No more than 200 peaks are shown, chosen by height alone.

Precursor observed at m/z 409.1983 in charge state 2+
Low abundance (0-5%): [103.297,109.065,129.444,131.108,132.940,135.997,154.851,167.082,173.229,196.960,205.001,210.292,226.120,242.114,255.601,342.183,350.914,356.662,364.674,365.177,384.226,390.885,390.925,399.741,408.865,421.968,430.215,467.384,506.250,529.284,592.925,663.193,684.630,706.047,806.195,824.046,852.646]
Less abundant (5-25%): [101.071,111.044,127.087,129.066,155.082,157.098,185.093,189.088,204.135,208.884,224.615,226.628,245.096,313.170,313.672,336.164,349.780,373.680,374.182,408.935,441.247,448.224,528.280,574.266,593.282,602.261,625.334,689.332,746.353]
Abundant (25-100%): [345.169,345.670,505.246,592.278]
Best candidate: AGPSGPM(+15.99)GK (confidence 75%); or AGPSGP(+15.99)MGK (confidence 25%)
Same sequence; the site is what is uncertain.
Neutral mass: 816.382 Da
Fragment matches under the best match: 345.169 = y7^2+, 592.278 = y6, 505.246 = y5, 345.670 = y7^2+ 13C, 593.282 = y6 13C, 448.224 = y4, 528.280 = y6-CH4SO, 157.098 = PS-CO internal, 373.680 = y8^2+, 155.082 = GP internal, 746.353 = y8, 689.332 = y7, 127.087 = GP-CO internal, 336.164 = y7-H2O^2+, 129.066 = b2, 185.093 = PS internal, 101.071 = a2, 441.247 = y5-CH4SO, 625.334 = y7-CH4SO, 374.182 = y8^2+ 13C, 313.170 = y7-CH4SO^2+, 574.266 = y6-H2O, 204.135 = y2, 224.615 = y4^2+, 245.096 = PM(+15.99) internal, 313.672 = y7-CH4SO^2+ 13C, 364.674 = y8-H2O^2+, 365.177 = y8-H2O^2+ 13C, 226.120 = b3, 506.250 = y5 13C, 384.226 = y4-CH4SO, 242.114 = GPS internal, 167.082 = PS-H2O internal, 430.215 = y4-H2O, 529.284 = y6-CH4SO 13C

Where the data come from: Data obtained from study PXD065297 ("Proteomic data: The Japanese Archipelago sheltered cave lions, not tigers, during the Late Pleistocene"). Sample details: organism: Panthera leo; material: bone; setting: modern museum specimen; extract: ammonium bicarbonate extraction, trypsin digestion. The proteins had been digested by trypsin. The instrument in this experiment was Orbitrap Exploris 480; ions were fragmented by HCD.